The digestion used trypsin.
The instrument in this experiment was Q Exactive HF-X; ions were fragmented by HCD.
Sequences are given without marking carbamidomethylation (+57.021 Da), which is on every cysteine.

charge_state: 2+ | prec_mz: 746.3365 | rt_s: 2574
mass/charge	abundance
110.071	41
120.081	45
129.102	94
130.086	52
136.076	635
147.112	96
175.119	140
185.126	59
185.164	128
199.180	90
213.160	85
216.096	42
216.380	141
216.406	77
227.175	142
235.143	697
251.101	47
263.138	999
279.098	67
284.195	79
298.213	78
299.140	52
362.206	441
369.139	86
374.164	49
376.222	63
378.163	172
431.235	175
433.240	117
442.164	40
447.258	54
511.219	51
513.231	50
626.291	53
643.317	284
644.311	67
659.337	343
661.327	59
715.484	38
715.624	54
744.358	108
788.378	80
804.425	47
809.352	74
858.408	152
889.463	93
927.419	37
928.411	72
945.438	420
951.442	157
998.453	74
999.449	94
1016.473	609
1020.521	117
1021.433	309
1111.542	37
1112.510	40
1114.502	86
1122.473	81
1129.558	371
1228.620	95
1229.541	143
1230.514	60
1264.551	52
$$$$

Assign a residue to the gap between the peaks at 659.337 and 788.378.
Difference 129.041, in line with glutamate (E) (residue mass 129.043).

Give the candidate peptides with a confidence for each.
VYDYYEPESQAK, 0.99

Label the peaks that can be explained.
y1 = 147.112 | y4 = 433.240 | y6 = 659.337 | y7 = 788.378 | y8 = 951.442 | y9 = 1114.502 | y10 = 1229.541 | b2 = 263.138 | b3 = 378.163 | y1-H2O = 129.102 | y1-NH3 = 130.086 | a2 = 235.143 | int(PESQA) = 513.231 | Y immonium = 136.076

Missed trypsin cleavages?
None present.

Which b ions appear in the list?
b2 and b3.

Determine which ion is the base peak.
The peak at m/z 263.138 belongs to b2, i.e. the first 2 residues (VY), charge 1+.